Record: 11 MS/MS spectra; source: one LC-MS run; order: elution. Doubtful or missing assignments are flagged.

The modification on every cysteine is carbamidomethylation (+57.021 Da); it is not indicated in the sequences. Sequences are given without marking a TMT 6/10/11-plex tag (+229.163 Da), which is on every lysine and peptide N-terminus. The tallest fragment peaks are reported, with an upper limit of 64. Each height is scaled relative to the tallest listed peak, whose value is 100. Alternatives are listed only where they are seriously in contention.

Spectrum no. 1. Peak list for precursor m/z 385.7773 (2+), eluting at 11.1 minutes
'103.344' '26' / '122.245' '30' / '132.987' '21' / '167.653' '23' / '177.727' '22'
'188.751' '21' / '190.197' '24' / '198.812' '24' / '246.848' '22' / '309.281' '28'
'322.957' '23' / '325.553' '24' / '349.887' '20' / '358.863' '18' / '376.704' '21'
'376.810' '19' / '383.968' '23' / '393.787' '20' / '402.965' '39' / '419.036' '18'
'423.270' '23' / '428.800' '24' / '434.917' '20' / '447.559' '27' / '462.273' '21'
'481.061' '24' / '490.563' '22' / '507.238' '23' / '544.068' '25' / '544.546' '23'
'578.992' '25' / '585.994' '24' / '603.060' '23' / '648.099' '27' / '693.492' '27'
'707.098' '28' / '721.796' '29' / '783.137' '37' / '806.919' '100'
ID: unidentified
Observed mass: 769.540 Da

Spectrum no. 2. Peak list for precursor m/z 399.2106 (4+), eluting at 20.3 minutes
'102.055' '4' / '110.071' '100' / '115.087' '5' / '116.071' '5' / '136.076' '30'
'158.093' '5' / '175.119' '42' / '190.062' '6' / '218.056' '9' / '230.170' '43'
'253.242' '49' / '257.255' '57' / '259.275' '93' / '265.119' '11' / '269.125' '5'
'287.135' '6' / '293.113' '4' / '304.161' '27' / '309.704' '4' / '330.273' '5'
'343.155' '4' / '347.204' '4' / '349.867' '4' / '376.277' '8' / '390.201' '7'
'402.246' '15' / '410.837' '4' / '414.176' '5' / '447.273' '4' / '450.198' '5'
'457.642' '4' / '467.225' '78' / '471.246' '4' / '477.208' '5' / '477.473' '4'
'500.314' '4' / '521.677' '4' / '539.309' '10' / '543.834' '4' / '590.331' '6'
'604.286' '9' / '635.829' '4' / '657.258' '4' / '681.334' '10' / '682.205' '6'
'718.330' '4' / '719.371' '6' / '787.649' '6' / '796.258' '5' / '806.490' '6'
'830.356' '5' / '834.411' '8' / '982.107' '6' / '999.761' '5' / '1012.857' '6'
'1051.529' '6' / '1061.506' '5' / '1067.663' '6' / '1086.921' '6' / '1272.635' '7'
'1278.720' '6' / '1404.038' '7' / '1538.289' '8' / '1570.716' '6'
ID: CKENHYER, 0.99
Chemical formula: C62[13C]8H110N18[15N]2O20S
Monoisotopic mass: 1592.8135 Da
Species: Mytilus galloprovincialis
Observed mass: 1592.813 Da
Matched peaks: immonium H at 110.071 | y3+ at 467.225 | intact tag at 230.170 | y1+ at 175.119 | immonium Y at 136.076 | y2+ at 304.161 | y4+ at 604.286 | b1+ at 390.201 | y2-NH3+ at 287.135 | y1-NH3+ at 158.093 | y3-NH3+ at 450.198 | y5+ at 718.330 | immonium E at 102.055

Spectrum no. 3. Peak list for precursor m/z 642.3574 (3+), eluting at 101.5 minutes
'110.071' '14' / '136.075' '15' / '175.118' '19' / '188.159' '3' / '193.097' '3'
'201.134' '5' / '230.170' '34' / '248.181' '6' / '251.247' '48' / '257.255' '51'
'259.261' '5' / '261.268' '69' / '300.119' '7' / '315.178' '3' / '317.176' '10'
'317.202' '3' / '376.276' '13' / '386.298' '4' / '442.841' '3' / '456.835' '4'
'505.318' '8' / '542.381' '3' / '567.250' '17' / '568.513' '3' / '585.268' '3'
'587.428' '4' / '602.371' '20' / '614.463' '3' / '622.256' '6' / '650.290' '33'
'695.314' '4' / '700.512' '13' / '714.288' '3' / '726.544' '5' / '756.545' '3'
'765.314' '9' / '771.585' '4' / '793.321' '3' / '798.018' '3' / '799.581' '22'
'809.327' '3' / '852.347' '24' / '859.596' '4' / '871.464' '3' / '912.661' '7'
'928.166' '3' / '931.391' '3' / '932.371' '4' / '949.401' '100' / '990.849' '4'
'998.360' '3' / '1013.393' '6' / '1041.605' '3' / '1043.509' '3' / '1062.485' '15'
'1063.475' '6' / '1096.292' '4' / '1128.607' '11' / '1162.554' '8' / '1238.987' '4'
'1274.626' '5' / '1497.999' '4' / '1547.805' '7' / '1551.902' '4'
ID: KLVIPSDM[Oxidation]GYGDR, 0.99
Chemical formula: C79[13C]8H143N19[15N]2O25S
Monoisotopic mass: 1924.0494 Da
Observed mass: 1924.050 Da
Matched peaks: y9-CH4SO+ at 949.401 | intact tag at 230.170 | y6-CH4SO+ at 650.290 | y8-CH4SO+ at 852.347 | b3+ at 799.581 | y1+ at 175.118 | y5+ at 567.250 | y10-CH4SO+ at 1062.485 | immonium Y at 136.075 | b2+ at 700.512 | y7-CH4SO+ at 765.314 | b4+ at 912.661 | y9+ at 1013.393 | a3+ at 771.585 | b1+ at 587.428 | b4++ at 456.835 | y6+ at 714.288

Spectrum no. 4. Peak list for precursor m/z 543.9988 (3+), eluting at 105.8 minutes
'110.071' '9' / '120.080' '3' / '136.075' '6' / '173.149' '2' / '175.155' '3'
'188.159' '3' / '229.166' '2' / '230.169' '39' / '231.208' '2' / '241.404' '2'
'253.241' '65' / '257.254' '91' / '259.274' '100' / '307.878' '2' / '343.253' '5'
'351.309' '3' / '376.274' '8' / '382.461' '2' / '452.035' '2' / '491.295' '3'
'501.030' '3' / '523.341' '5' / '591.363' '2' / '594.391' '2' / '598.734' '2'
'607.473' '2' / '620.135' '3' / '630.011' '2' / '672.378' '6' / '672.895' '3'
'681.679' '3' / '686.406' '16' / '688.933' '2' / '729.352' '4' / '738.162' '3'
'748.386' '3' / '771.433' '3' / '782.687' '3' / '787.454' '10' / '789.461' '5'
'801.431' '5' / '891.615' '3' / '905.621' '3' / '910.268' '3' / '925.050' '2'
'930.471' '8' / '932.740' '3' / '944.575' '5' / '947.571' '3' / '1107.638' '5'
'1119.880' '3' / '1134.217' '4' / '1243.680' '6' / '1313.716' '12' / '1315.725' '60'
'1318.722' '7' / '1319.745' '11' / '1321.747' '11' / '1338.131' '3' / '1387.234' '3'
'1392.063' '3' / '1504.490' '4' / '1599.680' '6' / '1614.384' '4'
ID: LKEDYFK, 0.90
Chemical formula: C69[13C]12H127N12[15N]3O19
Monoisotopic mass: 1628.9746 Da
Observed mass: 1628.975 Da
Matched peaks: intact tag at 230.169 | y3+ at 686.406 | y1+ at 376.274 | y5+ at 930.471 | immonium Y at 136.075 | b4+ at 944.575 | y2+ at 523.341 | y4+ at 801.431 | b5+ at 1107.638 | b1+ at 343.253 | immonium F at 120.080

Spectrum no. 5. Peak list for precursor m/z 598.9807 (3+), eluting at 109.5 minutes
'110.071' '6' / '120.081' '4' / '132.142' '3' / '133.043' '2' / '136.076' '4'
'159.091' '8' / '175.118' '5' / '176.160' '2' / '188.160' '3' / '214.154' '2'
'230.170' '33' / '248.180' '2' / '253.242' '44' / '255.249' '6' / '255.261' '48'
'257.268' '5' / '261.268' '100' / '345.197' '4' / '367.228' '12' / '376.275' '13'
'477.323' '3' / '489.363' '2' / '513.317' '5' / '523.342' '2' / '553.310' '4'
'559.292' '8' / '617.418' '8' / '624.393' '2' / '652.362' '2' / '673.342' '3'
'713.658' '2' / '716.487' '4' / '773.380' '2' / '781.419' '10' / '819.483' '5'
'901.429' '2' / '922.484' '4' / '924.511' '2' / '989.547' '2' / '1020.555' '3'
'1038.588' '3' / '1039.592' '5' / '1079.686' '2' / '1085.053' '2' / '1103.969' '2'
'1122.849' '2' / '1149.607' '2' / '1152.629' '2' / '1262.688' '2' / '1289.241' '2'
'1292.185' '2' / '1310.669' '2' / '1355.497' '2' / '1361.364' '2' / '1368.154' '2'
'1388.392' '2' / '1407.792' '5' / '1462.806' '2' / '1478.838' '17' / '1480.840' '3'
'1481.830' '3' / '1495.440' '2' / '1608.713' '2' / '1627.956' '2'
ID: HWIDINNCPLQR, 0.90
Chemical formula: C76[13C]4H124N23[15N]O21S
Monoisotopic mass: 1793.9198 Da
Observed mass: 1793.920 Da
Matched peaks: intact tag at 230.170 | b1+ at 367.228 | b4+ at 781.419 | immonium W at 159.091 | immonium H at 110.071 | y1+ at 175.118 | y4+ at 513.317 | b2+ at 553.310 | y5+ at 673.342 | y7+ at 901.429 | immonium C(cam) at 133.043

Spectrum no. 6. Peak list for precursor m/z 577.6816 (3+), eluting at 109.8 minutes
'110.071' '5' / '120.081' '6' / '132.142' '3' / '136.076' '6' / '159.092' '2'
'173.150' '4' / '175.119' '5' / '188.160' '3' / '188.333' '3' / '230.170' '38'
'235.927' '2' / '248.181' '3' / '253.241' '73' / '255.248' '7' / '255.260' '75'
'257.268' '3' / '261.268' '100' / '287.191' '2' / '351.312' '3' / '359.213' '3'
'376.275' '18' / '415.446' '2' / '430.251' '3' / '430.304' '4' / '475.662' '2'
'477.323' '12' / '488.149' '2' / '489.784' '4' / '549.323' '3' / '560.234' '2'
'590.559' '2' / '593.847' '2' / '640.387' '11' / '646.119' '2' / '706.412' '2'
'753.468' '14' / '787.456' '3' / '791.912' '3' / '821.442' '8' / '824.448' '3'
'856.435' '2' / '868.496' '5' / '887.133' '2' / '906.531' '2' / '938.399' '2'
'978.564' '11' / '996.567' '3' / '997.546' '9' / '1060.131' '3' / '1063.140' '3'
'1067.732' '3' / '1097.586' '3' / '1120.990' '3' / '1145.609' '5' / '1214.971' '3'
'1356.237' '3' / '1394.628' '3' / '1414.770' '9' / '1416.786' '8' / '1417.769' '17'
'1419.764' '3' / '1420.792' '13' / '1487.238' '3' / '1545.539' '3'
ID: KFEDLYTK, 0.99
Chemical formula: C73[13C]12H134N13[15N]3O21
Monoisotopic mass: 1730.0223 Da
Species: Mytilus galloprovincialis
Observed mass: 1730.023 Da
Matched peaks: intact tag at 230.170 | y1+ at 376.275 | y4+ at 753.468 | y2+ at 477.323 | b4+ at 978.564 | y3+ at 640.387 | y6+ at 997.546 | immonium F at 120.081 | immonium Y at 136.076 | y5+ at 868.496 | b4++ at 489.784

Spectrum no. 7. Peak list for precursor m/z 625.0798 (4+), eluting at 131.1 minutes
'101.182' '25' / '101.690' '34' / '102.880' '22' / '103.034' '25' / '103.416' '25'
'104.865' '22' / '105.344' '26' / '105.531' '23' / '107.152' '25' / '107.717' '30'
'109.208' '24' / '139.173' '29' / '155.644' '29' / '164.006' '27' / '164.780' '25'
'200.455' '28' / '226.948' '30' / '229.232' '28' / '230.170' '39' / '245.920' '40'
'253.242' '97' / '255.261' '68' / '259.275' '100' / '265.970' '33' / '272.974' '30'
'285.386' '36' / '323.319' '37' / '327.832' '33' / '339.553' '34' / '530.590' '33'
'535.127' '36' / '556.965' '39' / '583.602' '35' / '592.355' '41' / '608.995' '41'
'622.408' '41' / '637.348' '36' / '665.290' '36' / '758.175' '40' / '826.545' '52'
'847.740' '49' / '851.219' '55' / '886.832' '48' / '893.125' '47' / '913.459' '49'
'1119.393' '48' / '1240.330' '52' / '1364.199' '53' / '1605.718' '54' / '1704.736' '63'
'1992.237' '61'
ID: no peptide assigned
Observed mass: 2496.290 Da

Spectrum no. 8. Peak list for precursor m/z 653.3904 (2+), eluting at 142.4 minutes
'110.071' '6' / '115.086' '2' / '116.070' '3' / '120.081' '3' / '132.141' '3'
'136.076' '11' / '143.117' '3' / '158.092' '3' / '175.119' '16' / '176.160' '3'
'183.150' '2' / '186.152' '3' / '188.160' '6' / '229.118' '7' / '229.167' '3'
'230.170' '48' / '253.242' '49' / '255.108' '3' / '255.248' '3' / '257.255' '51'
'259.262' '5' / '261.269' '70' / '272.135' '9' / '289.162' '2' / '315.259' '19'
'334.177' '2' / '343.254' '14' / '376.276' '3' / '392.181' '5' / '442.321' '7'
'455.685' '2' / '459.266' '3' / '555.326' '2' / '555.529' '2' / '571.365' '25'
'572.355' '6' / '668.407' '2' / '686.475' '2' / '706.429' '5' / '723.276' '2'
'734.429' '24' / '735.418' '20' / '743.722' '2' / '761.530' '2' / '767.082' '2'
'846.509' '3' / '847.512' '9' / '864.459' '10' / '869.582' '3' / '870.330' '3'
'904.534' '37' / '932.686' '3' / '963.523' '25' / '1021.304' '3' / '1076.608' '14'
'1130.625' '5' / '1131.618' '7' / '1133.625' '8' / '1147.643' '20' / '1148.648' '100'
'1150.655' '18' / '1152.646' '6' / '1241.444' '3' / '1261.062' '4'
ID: IVEYLGINR, 0.99
Chemical formula: C57[13C]4H101N14[15N]O16
Monoisotopic mass: 1304.7655 Da
Species: Mytilus galloprovincialis
Observed mass: 1304.766 Da
Matched peaks: intact tag at 230.170 | b6+ at 904.534 | y8+ at 963.523 | b3+ at 571.365 | b4+ at 734.429 | y6+ at 735.418 | a1+ at 315.259 | y1+ at 175.119 | b1+ at 343.254 | immonium Y at 136.076 | y7+ at 864.459 | y2-NH3+ at 272.135 | b5+ at 847.512 | b2+ at 442.321 | y5+ at 572.355 | internal VEY at 392.181 | a4+ at 706.429 | y4+ at 459.266 | y1-NH3+ at 158.092 | y2+ at 289.162 | y5-NH3+ at 555.326 | internal YLG at 334.177

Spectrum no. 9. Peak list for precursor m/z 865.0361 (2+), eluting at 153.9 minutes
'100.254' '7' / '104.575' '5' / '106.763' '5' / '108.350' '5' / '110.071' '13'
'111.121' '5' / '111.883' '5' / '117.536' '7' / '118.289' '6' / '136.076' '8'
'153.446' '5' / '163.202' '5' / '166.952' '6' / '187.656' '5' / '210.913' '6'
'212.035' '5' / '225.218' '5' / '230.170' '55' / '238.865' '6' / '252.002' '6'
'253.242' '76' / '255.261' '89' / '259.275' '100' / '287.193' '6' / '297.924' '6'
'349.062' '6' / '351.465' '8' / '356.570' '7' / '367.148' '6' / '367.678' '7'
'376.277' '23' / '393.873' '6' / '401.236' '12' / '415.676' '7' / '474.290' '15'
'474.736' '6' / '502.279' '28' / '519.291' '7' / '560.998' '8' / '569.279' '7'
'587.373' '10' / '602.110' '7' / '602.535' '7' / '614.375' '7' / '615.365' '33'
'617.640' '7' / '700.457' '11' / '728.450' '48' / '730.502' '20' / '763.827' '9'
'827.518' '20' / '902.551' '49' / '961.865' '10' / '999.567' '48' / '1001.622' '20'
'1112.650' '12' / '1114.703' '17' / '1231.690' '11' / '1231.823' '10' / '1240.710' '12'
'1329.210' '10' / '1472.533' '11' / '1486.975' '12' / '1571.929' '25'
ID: GNTILVGDLQLK, 0.99
Chemical formula: C72[13C]8H139N17[15N]2O22
Monoisotopic mass: 1728.0551 Da
Species: Mytilus galloprovincialis
Observed mass: 1728.058 Da
Matched peaks: intact tag at 230.170 | y6+ at 902.551 | b5+ at 728.450 | b8+ at 999.567 | b4+ at 615.365 | b3+ at 502.279 | y1+ at 376.277 | b6+ at 827.518 | y7+ at 1001.622 | y4+ at 730.502 | y8+ at 1114.703 | a3+ at 474.290 | b9+ at 1112.650 | b10+ at 1240.710 | b2+ at 401.236 | a5+ at 700.457 | a4+ at 587.373 | b1+ at 287.193

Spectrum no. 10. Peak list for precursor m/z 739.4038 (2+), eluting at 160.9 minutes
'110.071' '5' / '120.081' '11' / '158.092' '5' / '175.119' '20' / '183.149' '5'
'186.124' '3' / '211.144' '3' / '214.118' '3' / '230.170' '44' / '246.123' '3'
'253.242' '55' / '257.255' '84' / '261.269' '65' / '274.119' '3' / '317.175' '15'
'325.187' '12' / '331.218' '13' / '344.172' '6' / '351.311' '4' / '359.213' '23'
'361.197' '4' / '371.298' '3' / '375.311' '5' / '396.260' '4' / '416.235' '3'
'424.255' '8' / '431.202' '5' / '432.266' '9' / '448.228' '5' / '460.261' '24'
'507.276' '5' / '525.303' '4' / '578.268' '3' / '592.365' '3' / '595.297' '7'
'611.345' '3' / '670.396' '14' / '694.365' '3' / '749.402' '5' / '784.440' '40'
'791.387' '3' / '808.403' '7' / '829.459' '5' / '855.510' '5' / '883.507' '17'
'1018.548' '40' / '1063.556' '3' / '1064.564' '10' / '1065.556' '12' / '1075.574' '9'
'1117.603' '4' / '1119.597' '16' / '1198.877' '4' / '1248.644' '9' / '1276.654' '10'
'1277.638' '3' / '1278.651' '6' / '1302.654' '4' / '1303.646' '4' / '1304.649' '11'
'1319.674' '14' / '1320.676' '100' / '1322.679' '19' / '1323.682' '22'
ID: ETPINVFSWR, 0.99
Chemical formula: C66[13C]4H105N16[15N]O18
Monoisotopic mass: 1476.7928 Da
Observed mass: 1476.793 Da
Matched peaks: intact tag at 230.170 | y8+ at 1018.548 | b5+ at 784.440 | b2+ at 460.261 | b1+ at 359.213 | y1+ at 175.119 | b6+ at 883.507 | y9+ at 1119.597 | b4+ at 670.396 | a1+ at 331.218 | internal PIN at 325.187 | immonium F at 120.081 | a2+ at 432.266 | internal PINV at 424.255 | y4+ at 595.297 | y6+ at 808.403 | y2-NH3+ at 344.172 | a6+ at 855.510 | y3+ at 448.228 | y3-NH3+ at 431.202 | y1-NH3+ at 158.092 | y2+ at 361.197 | b8+ at 1117.603 | y6-NH3+ at 791.387 | y5+ at 694.365 | y4-NH3+ at 578.268

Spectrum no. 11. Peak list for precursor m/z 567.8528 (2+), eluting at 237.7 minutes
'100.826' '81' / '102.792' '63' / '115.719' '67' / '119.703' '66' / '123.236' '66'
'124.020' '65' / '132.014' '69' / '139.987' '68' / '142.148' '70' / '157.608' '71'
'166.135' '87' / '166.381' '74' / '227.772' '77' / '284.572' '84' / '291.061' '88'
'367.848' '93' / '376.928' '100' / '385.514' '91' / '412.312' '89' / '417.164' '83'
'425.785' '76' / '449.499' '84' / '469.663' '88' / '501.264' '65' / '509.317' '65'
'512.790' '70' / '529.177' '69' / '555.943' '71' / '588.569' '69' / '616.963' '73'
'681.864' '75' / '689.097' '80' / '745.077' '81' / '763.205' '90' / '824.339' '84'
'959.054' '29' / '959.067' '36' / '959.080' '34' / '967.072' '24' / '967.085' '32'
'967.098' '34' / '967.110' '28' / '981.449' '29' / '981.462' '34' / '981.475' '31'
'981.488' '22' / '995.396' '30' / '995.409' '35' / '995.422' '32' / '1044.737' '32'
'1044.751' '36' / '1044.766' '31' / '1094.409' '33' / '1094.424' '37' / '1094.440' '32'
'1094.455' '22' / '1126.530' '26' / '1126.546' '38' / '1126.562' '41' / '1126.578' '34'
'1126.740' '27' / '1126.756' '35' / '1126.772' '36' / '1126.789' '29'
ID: none found
Observed mass: 1133.691 Da

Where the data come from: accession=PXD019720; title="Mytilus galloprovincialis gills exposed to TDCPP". organism=Mytilus galloprovincialis. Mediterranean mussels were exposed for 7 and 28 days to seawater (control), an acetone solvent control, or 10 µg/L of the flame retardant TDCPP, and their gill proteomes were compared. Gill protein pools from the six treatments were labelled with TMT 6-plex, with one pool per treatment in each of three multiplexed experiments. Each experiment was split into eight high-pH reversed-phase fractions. Experimental condition: run type: fraction series; material: gills; mixed conditions: control, solvent control (acetone) and TDCPP 10 µg/L at 7 and 28 days; extract: high pH reversed-phase peptide fraction; fraction: fraction 6. The peptides result from digestion with trypsin. The peptides were measured on LTQ Orbitrap Elite.